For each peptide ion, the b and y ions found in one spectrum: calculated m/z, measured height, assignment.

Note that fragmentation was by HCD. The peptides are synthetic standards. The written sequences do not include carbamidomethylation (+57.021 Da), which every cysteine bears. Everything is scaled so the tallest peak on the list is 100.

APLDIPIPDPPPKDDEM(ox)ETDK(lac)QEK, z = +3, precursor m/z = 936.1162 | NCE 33
m/z 1874.83, Int. 6 y15
m/z 1777.78, Int. 1 y14
m/z 1680.73, Int. 6 y13
m/z 1455.58, Int. 2 y11
m/z 1340.55, Int. 3 y10
m/z 1225.53, Int. 4 y9
m/z 1205.57, Int. 1 y20++
m/z 1149.03, Int. 5 y19++
m/z 1102.01, Int. 2 b20++
m/z 1096.48, Int. 1 y8
m/z 1043.96, Int. 7 y17++
m/z 949.45, Int. 2 y7
m/z 937.92, Int. 100 y15++
m/z 932.51, Int. 7 b9
m/z 889.39, Int. 22 y14++
m/z 840.87, Int. 10 y13++
m/z 820.40, Int. 3 y6
m/z 792.34, Int. 1 y12++
m/z 720.43, Int. 4 b7
m/z 719.36, Int. 2 y5
m/z 607.34, Int. 3 b6
m/z 604.33, Int. 12 y4
m/z 510.29, Int. 23 b5
m/z 404.21, Int. 3 y3
m/z 397.21, Int. 56 b4
m/z 282.18, Int. 6 b3
m/z 276.16, Int. 2 y2
m/z 169.10, Int. 13 b2
m/z 147.11, Int. 4 y1

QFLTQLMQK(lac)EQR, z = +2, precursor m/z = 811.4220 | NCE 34
m/z 1493.78, Int. 5 y11
m/z 1346.71, Int. 53 y10
m/z 1233.63, Int. 93 y9
m/z 1190.62, Int. 2 b9
m/z 1132.58, Int. 47 y8
m/z 1004.52, Int. 79 y7
m/z 891.44, Int. 100 y6
m/z 760.39, Int. 44 y5
m/z 632.34, Int. 28 y4
m/z 618.32, Int. 2 b5
m/z 490.27, Int. 7 b4
m/z 432.22, Int. 20 y3
m/z 389.22, Int. 32 b3
m/z 303.18, Int. 29 y2
m/z 276.13, Int. 42 b2
m/z 175.12, Int. 36 y1

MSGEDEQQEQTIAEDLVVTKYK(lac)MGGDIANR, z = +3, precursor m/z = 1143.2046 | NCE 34
m/z 1196.57, Int. 12 y10
m/z 1133.59, Int. 100 y20++
m/z 1033.51, Int. 8 y9
m/z 833.39, Int. 7 y8
m/z 702.35, Int. 10 y7
m/z 645.33, Int. 4 y6
m/z 588.31, Int. 3 y5
m/z 473.28, Int. 5 y4
m/z 360.20, Int. 4 y3
m/z 289.16, Int. 4 y2
m/z 175.12, Int. 22 y1

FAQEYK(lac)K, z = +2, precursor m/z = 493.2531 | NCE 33
m/z 838.43, Int. 99 y6
m/z 767.39, Int. 72 y5
m/z 639.33, Int. 74 y4
m/z 639.28, Int. 2 b5
m/z 510.29, Int. 89 y3
m/z 476.21, Int. 5 b4
m/z 419.72, Int. 3 y6++
m/z 384.20, Int. 4 y5++
m/z 347.23, Int. 100 y2
m/z 347.17, Int. 10 b3
m/z 219.11, Int. 56 b2
m/z 147.11, Int. 41 y1